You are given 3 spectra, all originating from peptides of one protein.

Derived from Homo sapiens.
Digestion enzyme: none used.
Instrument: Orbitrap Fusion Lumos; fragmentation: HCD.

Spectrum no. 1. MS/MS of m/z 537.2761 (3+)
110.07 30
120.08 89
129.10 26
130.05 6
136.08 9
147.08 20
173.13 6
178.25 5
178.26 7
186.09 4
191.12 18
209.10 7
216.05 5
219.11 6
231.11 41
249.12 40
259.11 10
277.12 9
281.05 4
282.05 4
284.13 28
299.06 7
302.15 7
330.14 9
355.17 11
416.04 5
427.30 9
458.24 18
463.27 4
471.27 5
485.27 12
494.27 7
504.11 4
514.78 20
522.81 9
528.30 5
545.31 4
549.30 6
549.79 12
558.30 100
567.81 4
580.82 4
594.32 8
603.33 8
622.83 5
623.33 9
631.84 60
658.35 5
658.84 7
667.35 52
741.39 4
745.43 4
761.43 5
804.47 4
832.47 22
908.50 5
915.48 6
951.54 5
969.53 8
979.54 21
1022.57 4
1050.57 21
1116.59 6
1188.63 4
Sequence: EFAFSLYRQLAHQ
Probability correct: 99%
Other contenders: none in contention
Peak assignments:
110.07 imm(H)
120.08 imm(F)
130.05 y1-NH3
136.08 imm(Y)
147.08 y1
191.12 internal FA-CO
209.10 internal AH
219.11 internal FA
249.12 a2
259.11 b2-H2O
277.12 b2
284.13 y2
330.14 b3-H2O
355.17 y3
458.24 y7(2+)
514.78 y8(2+)
549.30 y9-H2O(2+)
549.79 y9-NH3(2+)
558.30 y9(2+)
622.83 y10-H2O(2+)
623.33 y10-NH3(2+)
631.84 y10(2+)
658.35 y11-H2O(2+)
658.84 y11-NH3(2+)
667.35 y11(2+)
915.48 y7

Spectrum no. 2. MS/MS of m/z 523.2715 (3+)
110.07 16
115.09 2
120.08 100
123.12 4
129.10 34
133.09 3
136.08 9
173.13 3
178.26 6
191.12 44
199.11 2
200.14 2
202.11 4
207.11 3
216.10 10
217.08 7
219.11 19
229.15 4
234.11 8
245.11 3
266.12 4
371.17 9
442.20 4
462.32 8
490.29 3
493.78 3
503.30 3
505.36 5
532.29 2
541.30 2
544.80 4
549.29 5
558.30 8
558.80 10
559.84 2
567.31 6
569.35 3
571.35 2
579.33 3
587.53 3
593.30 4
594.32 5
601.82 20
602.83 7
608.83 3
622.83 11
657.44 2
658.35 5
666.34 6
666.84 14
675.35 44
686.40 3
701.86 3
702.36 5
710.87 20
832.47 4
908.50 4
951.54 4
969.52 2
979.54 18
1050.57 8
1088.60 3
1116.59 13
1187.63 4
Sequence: FAFSLYRQLAHQS
Probability correct: 99%
Other contenders: none in contention
Peak assignments:
110.07 imm(H)
120.08 imm(F)
136.08 imm(Y)
191.12 a2
216.10 y2-H2O
217.08 y2-NH3
219.11 b2
234.11 y2
266.12 internal HQ
371.17 y3
442.20 y4
549.29 y9-H2O(2+)
558.30 y9(2+)
558.80 y9(2+) isotope
593.30 y10-NH3(2+)
601.82 y10(2+)
666.34 y11-H2O(2+)
666.84 y11-NH3(2+)
675.35 y11(2+)
701.86 y12-H2O(2+)
702.36 y12-NH3(2+)
710.87 y12(2+)

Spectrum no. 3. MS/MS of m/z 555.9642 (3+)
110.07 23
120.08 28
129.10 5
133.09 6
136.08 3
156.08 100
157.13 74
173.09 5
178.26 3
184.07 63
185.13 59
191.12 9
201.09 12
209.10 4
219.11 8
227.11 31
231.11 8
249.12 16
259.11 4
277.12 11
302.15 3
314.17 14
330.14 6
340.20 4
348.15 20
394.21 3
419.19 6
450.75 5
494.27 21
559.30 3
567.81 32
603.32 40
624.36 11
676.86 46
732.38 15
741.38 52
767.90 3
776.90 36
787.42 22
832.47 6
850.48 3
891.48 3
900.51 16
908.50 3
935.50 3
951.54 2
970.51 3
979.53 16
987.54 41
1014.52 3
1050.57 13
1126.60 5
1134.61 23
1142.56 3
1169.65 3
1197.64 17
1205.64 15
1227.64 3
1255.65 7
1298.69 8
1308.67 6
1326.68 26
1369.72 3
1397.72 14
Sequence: LAEFAFSLYRQLAH
Probability correct: 99%
Other contenders: none in contention
Peak assignments:
110.07 imm(H)
120.08 imm(F)
136.08 imm(Y)
156.08 y1
157.13 a2
173.09 internal AE-CO
185.13 b2
191.12 internal FA-CO
201.09 internal AE
209.10 y2-H2O
219.11 internal FA
227.11 y2
249.12 internal EF-CO
259.11 internal EF-H2O
277.12 internal EF
314.17 b3
330.14 internal AEF-H2O
340.20 y3
348.15 internal AEF
394.21 y6(2+)
419.19 internal AEFA
450.75 y7(2+)
494.27 y8(2+)
559.30 y9-NH3(2+)
567.81 y9(2+)
603.32 y10(2+)
624.36 y5
676.86 y11(2+)
732.38 y12-H2O(2+)
741.38 y12(2+)
767.90 y13-H2O(2+)
776.90 y13(2+)
787.42 y6
900.51 y7
970.51 y8-NH3
987.54 y8
1134.61 y9
1205.64 y10
1298.69 a11
1308.67 b11-H2O
1326.68 b11

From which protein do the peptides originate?
Alpha-1-antitrypsin (SERPINA1, P01009).

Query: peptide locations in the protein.
LAEFAFSLYRQLAH (54-67), EFAFSLYRQLAHQ (56-68), FAFSLYRQLAHQS (57-69).

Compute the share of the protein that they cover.
4% of the sequence (16 out of 418 residues).